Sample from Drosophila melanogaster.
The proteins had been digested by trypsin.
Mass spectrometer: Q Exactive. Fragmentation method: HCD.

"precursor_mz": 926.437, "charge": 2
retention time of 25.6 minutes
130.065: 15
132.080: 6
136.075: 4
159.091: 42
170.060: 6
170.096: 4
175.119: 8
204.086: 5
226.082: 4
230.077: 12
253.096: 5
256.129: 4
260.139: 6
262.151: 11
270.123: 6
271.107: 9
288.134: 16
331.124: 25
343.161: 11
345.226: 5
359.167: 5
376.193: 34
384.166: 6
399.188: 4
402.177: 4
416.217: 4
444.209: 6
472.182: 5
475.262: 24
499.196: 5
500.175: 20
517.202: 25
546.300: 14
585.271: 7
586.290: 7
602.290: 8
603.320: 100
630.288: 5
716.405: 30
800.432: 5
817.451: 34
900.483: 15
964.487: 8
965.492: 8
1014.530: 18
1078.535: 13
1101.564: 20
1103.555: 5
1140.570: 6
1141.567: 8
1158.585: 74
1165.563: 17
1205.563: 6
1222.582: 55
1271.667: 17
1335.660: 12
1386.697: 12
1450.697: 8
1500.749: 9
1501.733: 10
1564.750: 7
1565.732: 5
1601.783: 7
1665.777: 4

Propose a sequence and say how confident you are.
WTNDLGSNM[Oxidation]TIGAVNSR [99%]

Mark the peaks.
{"159.091": "imm. W", "175.119": "y1", "230.077": "ND internal", "260.139": "a2", "262.151": "y2", "270.123": "b2-H2O", "288.134": "b2", "331.124": "TND internal", "343.161": "NDL internal", "359.167": "y3-NH3", "376.193": "y3", "384.166": "b3-H2O", "402.177": "b3", "444.209": "TNDL internal", "475.262": "y4", "499.196": "b4-H2O", "500.175": "b4-NH3", "517.202": "b4", "546.300": "y5", "586.290": "y6-NH3", "602.290": "a5", "603.320": "y6", "630.288": "b5", "716.405": "y7", "800.432": "y8-NH3", "817.451": "y8", "900.483": "y9-CH4SO", "964.487": "y9", "965.492": "y9 iso1", "1014.530": "y10-CH4SO", "1078.535": "y10", "1101.564": "y11-CH4SO", "1158.585": "y12-CH4SO", "1165.563": "y11", "1205.563": "y12-NH3", "1222.582": "y12", "1271.667": "y13-CH4SO", "1335.660": "y13", "1386.697": "y14-CH4SO", "1450.697": "y14", "1564.750": "y15", "1601.783": "y16-CH4SO", "1665.777": "y16"}